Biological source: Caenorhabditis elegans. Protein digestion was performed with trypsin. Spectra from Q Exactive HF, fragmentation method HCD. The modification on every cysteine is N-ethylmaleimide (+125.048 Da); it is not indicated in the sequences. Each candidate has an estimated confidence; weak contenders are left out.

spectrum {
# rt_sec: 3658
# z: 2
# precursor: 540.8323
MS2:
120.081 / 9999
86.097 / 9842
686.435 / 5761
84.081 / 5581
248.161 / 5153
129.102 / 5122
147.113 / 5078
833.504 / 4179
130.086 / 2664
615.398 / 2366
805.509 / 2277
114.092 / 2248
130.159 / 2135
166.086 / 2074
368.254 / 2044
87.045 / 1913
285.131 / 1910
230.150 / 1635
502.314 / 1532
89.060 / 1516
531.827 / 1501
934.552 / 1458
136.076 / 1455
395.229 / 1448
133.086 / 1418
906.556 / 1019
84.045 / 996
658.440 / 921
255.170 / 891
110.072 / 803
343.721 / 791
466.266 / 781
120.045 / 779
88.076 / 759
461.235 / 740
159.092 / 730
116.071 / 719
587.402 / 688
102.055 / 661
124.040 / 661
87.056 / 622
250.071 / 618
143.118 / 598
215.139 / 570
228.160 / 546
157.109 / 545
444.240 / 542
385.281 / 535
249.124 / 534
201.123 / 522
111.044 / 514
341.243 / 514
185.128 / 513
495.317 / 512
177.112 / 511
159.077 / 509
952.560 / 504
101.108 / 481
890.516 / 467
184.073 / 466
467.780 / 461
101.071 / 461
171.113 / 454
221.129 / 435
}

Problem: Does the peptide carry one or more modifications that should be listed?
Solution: No, there is none to report.

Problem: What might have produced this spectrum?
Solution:
- RVFVIAFTK: 0.99

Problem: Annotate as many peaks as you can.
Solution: imm K-NH3 84.081 | imm L/I 86.097 | imm K 101.108 | imm F 120.081 | y1-H2O 129.102 | y1-NH3 130.086 | y1 147.113 | internal IA 185.128 | internal FT-CO 221.129 | y2-H2O 230.150 | y2 248.161 | internal FT 249.124 | b6(2+) 343.721 | y3 395.229 | y4 466.266 | b8(2+) 467.780 | b4 502.314 | parent-H2O(2+) 531.827 | a5 587.402 | b5 615.398 | a6 658.440 | b6 686.435 | a7 805.509 | b7 833.504 | a8 906.556 | b8 934.552